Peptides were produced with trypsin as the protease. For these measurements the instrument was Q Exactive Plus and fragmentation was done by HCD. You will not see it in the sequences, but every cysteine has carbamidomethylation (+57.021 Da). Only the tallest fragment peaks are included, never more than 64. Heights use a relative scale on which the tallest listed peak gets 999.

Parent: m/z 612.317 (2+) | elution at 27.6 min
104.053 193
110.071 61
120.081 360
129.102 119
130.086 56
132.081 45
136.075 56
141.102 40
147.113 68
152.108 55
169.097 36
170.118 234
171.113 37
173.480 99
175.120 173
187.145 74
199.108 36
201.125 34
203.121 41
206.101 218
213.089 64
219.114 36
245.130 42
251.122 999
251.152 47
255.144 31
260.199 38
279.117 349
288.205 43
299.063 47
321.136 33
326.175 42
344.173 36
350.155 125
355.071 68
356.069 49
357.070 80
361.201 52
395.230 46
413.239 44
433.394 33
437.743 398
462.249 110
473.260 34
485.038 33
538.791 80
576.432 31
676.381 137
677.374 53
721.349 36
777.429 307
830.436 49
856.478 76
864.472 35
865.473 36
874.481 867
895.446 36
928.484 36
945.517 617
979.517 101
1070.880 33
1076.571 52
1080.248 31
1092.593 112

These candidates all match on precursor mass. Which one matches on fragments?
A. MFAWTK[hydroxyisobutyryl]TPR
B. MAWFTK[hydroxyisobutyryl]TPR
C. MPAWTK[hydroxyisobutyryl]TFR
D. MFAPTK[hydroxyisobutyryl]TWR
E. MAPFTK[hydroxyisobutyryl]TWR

D, i.e. MFAPTK[hydroxyisobutyryl]TWR. Series b and y, matched ions: 8 for A, 2 for B, 2 for C, 12 for D and 6 for E.

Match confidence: highly likely, 90%
Fragment matches: 175.120 [y1], 361.201 [y2], 462.249 [y3], 676.381 [y4], 777.429 [y5], 874.481 [y6], 437.743 [y6++], 945.517 [y7], 473.260 [y7++], 1092.593 [y8], 279.117 [b2], 350.155 [b3], 344.173 [y2-NH3], 856.478 [y6-H2O], 928.484 [y7-NH3], 251.122 [a2], 141.102 [internal AP-CO], 169.097 [internal AP], 171.113 [internal PT-CO], 199.108 [internal PT], 219.114 [internal FA], 395.230 [internal PTK[hydroxyisobutyryl]-H2O], 413.239 [internal PTK[hydroxyisobutyryl]], 104.053 [imm(M)], 120.081 [imm(F)]